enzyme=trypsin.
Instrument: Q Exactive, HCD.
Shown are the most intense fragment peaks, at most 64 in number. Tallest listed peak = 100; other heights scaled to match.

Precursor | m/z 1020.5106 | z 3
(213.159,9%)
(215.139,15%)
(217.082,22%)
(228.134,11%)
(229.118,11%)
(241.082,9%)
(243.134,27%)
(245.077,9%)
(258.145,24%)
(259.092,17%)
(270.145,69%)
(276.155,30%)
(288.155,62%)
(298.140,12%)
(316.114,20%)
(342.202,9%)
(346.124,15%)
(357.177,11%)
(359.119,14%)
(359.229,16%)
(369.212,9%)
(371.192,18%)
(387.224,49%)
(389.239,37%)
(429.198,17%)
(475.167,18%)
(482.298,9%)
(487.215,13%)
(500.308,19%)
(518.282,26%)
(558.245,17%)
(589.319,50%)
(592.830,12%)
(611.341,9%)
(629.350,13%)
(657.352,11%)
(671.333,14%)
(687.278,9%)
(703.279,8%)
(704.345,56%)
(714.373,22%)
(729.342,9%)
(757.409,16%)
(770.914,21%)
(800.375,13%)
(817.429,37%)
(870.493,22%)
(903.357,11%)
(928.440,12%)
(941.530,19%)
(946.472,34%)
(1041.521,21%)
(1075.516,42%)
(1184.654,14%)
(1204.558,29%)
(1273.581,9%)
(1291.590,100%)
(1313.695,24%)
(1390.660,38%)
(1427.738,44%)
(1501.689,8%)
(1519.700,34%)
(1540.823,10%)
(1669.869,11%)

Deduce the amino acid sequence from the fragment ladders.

A precursor at m/z 1020.5106 with charge 3+ means a neutral mass of 3058.510 Da.

From the C-terminus, the y series, with water plus one proton (19.018) as its origin:
y2 276.155: +257.137 = maybe E + K, or R + T; order not shown
y3 389.239: +113.084 = L/I
y4 518.282: +129.043 = E
y5 589.319: +71.037 = A
y6 704.345: +115.026 = D
y7 817.429: +113.084 = L/I
y8 946.472: +129.043 = E
y9 1075.516: +129.044 = E
y10 1204.558: +129.042 = E
y11 1291.590: +87.032 = S
y12 1390.660: +99.070 = V
y13 1519.700: +129.040 = E
From the final y ion to the whole peptide (MH+): 1539.82 = an open gap

b series from the N-terminal end, starting value H+ (1.007):
b(n) 288.155: +287.148 = maybe M + R; order not shown
b(n) 387.224: +99.069 = V
b(n) 500.308: +113.084 = L/I
b(n) 629.350: +129.042 = E
b(n) 757.409: +128.059 = Q
b(n) 870.493: +113.084 = L/I
b(n) 941.530: +71.037 = A
b(n) 1184.654: +243.124 = maybe D + K, or R + S; order not shown
b(n) 1313.695: +129.041 = E
b(n) 1427.738: +114.043 = N
b(n) 1540.823: +113.085 = L/I
b(n) 1669.869: +129.046 = E

These steps get as far as [287.148]VLEQLA[243.124]ENLEVSEEELDAEL[257.137], leaving the gaps open. Any L could be I.

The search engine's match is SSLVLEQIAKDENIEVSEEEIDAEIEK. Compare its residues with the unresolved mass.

287.148 Da is SSL, whose residues add up to 287.148.
243.124 Da is KD, whose residues add up to 243.122.
257.137 Da is EK, whose residues add up to 257.138.
The whole peptide comes to 3058.508 Da, against 3058.510 measured.

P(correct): 99%
Matched peaks:
213.159 → int. LV
215.139 → int. LE-CO
217.082 → int. SE
228.134 → int. NI
229.118 → int. EV
241.082 → int. EE-H2O
243.134 → int. LE
245.077 → int. DE
258.145 → y2-H2O
259.092 → int. EE
270.145 → b3-H2O
276.155 → y2
288.155 → b3
316.114 → int. DAE
342.202 → int. VLE
346.124 → int. SEE
357.177 → int. ENI
359.119 → int. DEN
359.229 → a4
369.212 → b4-H2O
371.192 → int. LEQ
387.224 → b4
389.239 → y3
429.198 → int. EIDA
475.167 → int. SEEE
482.298 → b5-H2O
487.215 → int. KDEN
500.308 → b5
518.282 → y4
589.319 → y5
592.830 → b11²⁺
611.341 → b6-H2O
629.350 → b6
657.352 → b12²⁺
704.345 → y6
714.373 → b13²⁺
757.409 → b7
770.914 → b14²⁺
817.429 → y7
870.493 → b8
941.530 → b9
946.472 → y8
1075.516 → y9
1184.654 → b11
1204.558 → y10
1273.581 → y11-H2O
1291.590 → y11
1313.695 → b12
1390.660 → y12
1427.738 → b13
1501.689 → y13-H2O
1519.700 → y13
1540.823 → b14
1669.869 → b15